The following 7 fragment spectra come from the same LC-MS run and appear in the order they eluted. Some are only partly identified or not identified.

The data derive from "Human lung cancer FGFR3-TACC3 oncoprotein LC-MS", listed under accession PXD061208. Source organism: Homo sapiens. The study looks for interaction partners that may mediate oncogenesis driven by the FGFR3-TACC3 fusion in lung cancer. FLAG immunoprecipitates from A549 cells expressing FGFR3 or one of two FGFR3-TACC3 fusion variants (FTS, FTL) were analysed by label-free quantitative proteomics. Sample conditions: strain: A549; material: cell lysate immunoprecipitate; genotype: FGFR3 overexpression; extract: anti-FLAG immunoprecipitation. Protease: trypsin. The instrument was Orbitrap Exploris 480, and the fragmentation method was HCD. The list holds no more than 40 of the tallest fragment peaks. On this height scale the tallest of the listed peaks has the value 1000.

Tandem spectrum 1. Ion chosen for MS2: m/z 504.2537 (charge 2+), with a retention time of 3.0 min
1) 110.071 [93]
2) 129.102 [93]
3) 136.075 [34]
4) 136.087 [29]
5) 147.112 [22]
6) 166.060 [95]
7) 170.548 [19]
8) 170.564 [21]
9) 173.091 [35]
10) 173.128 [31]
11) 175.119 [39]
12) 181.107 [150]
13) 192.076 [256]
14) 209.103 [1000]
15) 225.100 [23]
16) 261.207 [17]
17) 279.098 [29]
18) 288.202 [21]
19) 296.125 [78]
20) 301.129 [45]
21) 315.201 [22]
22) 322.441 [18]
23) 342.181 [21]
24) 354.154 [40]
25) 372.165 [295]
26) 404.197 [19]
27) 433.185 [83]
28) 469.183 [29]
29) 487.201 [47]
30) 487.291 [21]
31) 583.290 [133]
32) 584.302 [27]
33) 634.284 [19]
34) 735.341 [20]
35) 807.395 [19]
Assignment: unassigned
Observed mass: 1006.493 Da

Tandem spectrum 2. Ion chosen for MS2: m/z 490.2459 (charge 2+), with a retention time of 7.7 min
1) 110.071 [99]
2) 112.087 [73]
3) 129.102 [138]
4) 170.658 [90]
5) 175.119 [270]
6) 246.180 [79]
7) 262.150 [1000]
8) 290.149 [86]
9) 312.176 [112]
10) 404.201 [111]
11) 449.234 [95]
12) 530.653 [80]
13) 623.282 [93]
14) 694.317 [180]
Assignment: ATLAC[+71.0371]HHR [probable]
Observed mass: 978.477 Da
Matched peaks:
  175.119 y1
  694.317 y5
  312.176 y2
  404.201 y6++
  110.071 immonium H
  449.234 y3
  623.282 y4
  112.087 immonium R-NH3

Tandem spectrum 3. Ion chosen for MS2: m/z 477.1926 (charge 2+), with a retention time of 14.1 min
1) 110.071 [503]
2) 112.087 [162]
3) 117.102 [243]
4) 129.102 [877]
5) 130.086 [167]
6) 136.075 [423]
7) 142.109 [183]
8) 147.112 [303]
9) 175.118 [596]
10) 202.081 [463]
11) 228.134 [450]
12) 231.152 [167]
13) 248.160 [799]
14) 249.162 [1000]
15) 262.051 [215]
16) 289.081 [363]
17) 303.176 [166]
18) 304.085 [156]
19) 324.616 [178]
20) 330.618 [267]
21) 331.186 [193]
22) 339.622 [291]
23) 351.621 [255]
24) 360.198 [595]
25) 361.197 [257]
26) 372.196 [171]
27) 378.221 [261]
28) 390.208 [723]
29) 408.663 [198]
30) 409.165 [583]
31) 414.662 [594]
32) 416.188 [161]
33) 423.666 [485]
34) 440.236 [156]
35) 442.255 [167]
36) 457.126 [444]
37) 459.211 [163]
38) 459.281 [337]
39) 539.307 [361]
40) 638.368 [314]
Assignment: unassigned
Observed mass: 952.371 Da

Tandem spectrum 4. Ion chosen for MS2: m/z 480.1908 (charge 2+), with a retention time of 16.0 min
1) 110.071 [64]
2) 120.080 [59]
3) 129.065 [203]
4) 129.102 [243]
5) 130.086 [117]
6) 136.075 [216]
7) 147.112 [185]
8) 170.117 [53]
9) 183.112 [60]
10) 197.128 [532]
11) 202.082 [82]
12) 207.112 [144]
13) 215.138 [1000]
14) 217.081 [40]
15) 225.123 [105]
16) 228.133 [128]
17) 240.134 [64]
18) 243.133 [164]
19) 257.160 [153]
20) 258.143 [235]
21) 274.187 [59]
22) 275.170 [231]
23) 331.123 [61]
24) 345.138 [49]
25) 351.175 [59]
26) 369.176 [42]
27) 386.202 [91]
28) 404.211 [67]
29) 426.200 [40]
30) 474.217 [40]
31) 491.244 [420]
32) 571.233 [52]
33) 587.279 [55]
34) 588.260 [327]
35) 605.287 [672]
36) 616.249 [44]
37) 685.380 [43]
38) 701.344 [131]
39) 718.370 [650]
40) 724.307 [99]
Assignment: no peptide assigned
Observed mass: 958.367 Da

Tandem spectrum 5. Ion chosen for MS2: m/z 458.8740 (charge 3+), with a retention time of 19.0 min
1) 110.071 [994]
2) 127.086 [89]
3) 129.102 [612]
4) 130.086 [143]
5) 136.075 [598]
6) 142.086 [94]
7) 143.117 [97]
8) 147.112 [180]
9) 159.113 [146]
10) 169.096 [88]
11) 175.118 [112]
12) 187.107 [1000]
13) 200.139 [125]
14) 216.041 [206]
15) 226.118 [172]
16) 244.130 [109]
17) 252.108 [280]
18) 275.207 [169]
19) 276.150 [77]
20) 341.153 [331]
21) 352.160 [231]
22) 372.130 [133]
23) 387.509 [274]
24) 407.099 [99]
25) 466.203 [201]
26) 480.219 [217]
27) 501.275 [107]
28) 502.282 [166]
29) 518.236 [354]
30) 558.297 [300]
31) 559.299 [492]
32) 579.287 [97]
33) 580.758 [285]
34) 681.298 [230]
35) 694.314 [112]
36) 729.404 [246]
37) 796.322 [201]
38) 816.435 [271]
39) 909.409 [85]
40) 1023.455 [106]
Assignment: no peptide assigned
Observed mass: 1373.600 Da

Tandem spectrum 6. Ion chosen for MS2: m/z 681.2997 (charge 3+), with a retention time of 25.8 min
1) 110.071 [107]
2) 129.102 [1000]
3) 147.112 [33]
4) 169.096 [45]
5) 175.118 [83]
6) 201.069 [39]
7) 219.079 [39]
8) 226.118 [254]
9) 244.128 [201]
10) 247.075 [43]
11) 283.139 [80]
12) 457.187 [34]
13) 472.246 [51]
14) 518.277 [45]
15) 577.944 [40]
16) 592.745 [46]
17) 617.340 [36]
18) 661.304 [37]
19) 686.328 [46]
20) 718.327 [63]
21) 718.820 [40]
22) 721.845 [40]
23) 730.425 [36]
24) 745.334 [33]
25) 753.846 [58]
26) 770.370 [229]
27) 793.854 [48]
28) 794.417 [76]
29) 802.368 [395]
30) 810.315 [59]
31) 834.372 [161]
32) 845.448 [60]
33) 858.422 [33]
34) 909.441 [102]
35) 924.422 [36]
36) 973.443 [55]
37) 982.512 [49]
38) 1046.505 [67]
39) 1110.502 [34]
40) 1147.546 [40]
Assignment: MDKPANC[+71.0371]THDLYM[+15.9949]IM[+15.9949]R [probable]
Observed mass: 2040.877 Da
Matched peaks:
  802.368 y13-CH4SO++
  834.372 y13++
  110.071 immonium H
  175.118 y1
  794.417 y6-CH4SO
  1046.505 y8-CH4SO
  973.443 y7
  592.745 b10++
  518.277 y4-CH4SO
  247.075 b2
  219.079 a2
  1110.502 y8
  745.334 y5
  858.422 y6

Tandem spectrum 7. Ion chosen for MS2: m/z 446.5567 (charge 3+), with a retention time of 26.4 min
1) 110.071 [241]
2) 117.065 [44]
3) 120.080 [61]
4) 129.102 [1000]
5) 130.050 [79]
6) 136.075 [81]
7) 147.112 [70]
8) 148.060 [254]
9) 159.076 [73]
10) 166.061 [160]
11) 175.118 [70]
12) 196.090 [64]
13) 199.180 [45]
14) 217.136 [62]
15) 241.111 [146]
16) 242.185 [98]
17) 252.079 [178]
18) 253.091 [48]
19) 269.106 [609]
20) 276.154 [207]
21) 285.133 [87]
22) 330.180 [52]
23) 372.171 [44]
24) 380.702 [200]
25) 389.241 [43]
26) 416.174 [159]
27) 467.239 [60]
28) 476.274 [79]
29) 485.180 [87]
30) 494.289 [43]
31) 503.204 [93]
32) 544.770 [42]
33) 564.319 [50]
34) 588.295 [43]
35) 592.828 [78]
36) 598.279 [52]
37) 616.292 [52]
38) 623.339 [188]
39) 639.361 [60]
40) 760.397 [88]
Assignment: no reliable match
Observed mass: 1336.648 Da